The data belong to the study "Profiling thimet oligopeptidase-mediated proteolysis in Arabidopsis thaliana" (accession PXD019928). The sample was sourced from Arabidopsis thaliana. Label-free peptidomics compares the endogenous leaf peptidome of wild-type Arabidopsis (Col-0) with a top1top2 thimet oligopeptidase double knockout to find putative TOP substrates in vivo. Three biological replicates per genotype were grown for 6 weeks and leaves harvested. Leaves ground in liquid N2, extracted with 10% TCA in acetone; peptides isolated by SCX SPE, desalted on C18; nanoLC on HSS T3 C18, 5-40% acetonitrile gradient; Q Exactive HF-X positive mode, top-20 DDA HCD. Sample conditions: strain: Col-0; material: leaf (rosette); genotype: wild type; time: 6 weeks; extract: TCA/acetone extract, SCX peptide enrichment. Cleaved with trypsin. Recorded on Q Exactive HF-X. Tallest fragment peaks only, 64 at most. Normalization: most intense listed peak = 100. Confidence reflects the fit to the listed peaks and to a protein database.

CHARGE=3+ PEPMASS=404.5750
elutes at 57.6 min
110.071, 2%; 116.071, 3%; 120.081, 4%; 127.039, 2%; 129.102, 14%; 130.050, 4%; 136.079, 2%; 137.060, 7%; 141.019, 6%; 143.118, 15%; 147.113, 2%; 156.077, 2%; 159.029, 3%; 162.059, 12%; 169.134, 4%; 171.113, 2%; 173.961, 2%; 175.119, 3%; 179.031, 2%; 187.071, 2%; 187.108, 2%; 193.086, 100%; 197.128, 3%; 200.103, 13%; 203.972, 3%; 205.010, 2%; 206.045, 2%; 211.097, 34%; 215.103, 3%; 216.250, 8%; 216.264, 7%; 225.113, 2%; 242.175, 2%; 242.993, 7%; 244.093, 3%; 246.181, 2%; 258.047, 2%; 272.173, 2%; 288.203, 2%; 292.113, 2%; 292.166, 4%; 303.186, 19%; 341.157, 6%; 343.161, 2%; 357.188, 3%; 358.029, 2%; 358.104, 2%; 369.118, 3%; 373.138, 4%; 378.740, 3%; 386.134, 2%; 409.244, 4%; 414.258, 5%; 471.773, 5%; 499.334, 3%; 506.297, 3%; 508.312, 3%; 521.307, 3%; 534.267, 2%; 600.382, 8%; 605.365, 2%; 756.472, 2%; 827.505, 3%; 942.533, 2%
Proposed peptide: GLVDAGVTKVPR
Match confidence: 0.90
Modified residues: none
Calculated monoisotopic mass: 1210.7034 Da
Mass error: -0.2 ppm
Matched intensity: 14%
Annotation: y1 +R = 175.12, y2 +P = 272.17, y4 +KV = 499.33, y5 +T = 600.38, y7 +GV = 756.47, y7²⁺ = 378.74, y8 +A = 827.51, y8²⁺ = 414.26, y9 +D = 942.53, y9²⁺ = 471.77, y10²⁺ +V = 521.31, b2 +GL = 171.11, a2 = 143.12